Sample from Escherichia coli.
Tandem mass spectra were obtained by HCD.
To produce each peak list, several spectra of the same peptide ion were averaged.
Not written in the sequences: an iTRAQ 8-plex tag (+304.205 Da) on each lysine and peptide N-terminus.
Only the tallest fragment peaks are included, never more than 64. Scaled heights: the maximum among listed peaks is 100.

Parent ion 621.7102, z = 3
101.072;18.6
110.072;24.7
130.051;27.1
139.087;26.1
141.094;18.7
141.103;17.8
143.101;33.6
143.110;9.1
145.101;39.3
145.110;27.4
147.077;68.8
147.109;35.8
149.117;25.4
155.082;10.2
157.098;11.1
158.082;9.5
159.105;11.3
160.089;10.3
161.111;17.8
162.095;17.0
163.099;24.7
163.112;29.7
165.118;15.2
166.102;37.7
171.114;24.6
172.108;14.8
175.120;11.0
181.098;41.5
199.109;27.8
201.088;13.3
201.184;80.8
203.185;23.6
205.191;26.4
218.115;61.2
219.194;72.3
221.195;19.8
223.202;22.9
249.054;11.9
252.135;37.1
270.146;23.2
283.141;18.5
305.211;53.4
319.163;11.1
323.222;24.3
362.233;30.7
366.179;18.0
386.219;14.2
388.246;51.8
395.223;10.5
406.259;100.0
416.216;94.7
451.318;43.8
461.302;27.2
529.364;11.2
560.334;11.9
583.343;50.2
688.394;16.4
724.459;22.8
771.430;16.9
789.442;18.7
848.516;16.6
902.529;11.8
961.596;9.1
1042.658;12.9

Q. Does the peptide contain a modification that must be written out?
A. Negative.

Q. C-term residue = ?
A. Glutamine, symbol Q.

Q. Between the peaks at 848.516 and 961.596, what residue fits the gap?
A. Spacing 113.080 -> leucine or isoleucine (L/I), residue mass 113.084.

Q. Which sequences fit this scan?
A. TPGQTLLKPTAQ - near certain

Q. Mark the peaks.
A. 406.259 is b(1), 416.216 is y(4), 147.077 is y(1), 218.115 is y(2), 305.211 is cleaved tag, 252.135 is PTA-H2O internal, 130.051 is y(1)-NH3, 270.146 is PTA internal, 724.459 is b(8)²⁺, 789.442 is b(5), 101.072 is Q immonium, 283.141 is PGQ internal, 771.430 is b(5)-H2O, 848.516 is y(5), 688.394 is b(4), 201.088 is y(2)-NH3, 560.334 is b(3), 902.529 is b(6), 319.163 is y(3), 961.596 is y(6)